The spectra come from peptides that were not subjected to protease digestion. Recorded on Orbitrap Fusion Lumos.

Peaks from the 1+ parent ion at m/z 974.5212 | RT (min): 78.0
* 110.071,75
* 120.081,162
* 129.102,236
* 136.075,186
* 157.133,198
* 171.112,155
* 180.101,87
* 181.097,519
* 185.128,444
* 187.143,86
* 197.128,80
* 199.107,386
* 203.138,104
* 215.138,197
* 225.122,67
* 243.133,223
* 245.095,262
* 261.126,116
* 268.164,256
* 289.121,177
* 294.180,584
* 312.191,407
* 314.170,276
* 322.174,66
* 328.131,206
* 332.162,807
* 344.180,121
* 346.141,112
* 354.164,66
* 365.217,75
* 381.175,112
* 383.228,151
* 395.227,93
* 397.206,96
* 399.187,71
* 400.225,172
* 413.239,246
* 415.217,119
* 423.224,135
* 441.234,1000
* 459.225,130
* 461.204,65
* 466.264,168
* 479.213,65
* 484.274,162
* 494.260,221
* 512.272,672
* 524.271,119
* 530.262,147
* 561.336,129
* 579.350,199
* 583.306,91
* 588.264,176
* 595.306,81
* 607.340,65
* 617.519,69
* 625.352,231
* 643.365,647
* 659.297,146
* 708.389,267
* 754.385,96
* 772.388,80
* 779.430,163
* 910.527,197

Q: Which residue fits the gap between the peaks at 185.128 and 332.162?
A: The gap amounts to 147.034; the matching residue is methionine (M) with oxidation at residue mass 147.035.

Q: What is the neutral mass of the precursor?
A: The neutral mass is 973.514 Da, from (m/z − 1.00728) × 1.

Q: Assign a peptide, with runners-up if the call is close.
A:
* ALM(+15.99)PTLEAL (secure, 99%)

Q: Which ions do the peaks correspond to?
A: 441.234 (internal PTLE), 332.162 (b3), 512.272 (internal PTLEA), 643.365 (y6), 294.180 (internal PTL-H2O), 185.128 (b2), 312.191 (internal PTL), 314.170 (y3-H2O), 708.389 (b7-CH4SO), 268.164 (b3-CH4SO), 625.352 (y6-H2O), 328.131 (internal M(+15.99)PT-H2O), 579.350 (b6-CH4SO), 157.133 (a2), 910.527 (parent-CH4SO), 466.264 (b5-CH4SO), 779.430 (b8-CH4SO), 530.262 (b5), 459.225 (internal LM(+15.99)PT), 344.180 (internal TLE), 415.217 (internal TLEA), 346.141 (internal M(+15.99)PT), 203.138 (y2), 754.385 (b7-H2O), 772.388 (b7), 365.217 (b4-CH4SO)

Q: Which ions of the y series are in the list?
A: y2 and y6.